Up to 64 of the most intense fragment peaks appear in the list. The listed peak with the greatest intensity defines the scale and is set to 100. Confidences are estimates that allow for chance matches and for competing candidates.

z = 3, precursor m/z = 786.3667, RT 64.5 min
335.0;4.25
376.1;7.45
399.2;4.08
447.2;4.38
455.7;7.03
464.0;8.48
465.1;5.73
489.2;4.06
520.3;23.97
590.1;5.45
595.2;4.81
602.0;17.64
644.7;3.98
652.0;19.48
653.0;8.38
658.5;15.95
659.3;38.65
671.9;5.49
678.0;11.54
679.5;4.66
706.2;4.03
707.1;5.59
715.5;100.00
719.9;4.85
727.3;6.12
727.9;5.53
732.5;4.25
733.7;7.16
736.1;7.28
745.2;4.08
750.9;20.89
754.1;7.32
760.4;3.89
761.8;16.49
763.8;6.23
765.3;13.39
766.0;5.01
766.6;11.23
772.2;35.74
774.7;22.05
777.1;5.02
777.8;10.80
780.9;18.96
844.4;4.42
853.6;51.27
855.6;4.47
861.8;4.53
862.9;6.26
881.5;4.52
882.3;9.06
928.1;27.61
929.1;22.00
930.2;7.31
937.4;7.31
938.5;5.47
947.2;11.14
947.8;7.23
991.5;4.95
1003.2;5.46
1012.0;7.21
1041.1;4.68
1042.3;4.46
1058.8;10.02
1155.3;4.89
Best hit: [TMT6plex]-TH[Carbamidomethyl]NSALEYNIFEGMEC[Carbamidomethyl]R
Certainty: fair, 70%
Fragment annotation:
  335.0 y2
  464.0 y3
  520.3 b7^2
  602.0 b8^2
  652.0 y5
  653.0 y5 M+1
  658.5 b9^2
  715.5 b10^2
  772.2 y12-17^2 or y12-18^2
  780.9 y12^2 or y6
  853.6 b12^2
  882.3 a6 or b13^2
  928.1 y7
  947.2 b14^2
  1012.0 b15^2
  1155.3 y9

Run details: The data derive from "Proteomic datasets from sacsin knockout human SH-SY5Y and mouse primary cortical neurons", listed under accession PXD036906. The sample material stems from Mus musculus. Proteolysis: trypsin. Fragmentation = CID. Fragment m/z values are accurate only to about 0.5.